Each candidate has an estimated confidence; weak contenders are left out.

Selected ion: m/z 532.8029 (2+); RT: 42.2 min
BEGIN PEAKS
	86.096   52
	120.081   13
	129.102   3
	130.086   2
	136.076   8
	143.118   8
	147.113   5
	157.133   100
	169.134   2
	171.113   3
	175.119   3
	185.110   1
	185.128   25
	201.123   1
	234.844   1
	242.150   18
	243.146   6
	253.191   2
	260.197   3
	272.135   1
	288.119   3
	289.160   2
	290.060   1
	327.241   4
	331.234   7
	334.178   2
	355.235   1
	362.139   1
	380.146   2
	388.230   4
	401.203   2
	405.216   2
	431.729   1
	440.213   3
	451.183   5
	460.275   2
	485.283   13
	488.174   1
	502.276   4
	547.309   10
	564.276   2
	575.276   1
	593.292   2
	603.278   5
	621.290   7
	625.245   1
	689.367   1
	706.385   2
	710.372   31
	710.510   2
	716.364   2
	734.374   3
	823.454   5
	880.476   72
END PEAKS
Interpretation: AIGLYSEAIK (prob. 99%)
Formula: C49H81N11O15 | Calculated mass: 1063.5914 Da | Precursor error: -0.1 ppm | Matched intensity: 81% | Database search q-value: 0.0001 | Neutral mass: 1063.591 Da | Order not fixed by the main ion series: A1-I2
Fragment assignments: Imm-L/I = 86.096, y1-H2O = 129.102, y1-NH3 = 130.086, Imm-Y = 136.076, int(IG-CO) = 143.118, y1 = 147.113, a2 = 157.133, int(IG) = 171.113, b2 = 185.128, b3 = 242.150, y2 = 260.197, int(SEA) = 288.119, a4 = 327.241, y3 = 331.234, int(GLY) = 334.178, b4 = 355.235, int(YSE) = 380.146, int(SEAI) = 401.203, int(YSEA) = 451.183, y4 = 460.275, y5 = 547.309, y6 = 710.372, b7-H2O = 716.364, b7 = 734.374, y7 = 823.454, y8 = 880.476

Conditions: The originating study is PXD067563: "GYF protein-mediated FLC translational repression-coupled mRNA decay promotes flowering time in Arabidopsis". The sample under study is from Arabidopsis thaliana. Sample conditions: material: seedlings; time: 1 week old; genotype: wild type; treatment: GFP-Trap pull-down; extract: GFP-Trap immunoprecipitate, on-bead digest. Digestion of the proteins employed trypsin. For these measurements the instrument was Orbitrap Eclipse and fragmentation was done by HCD.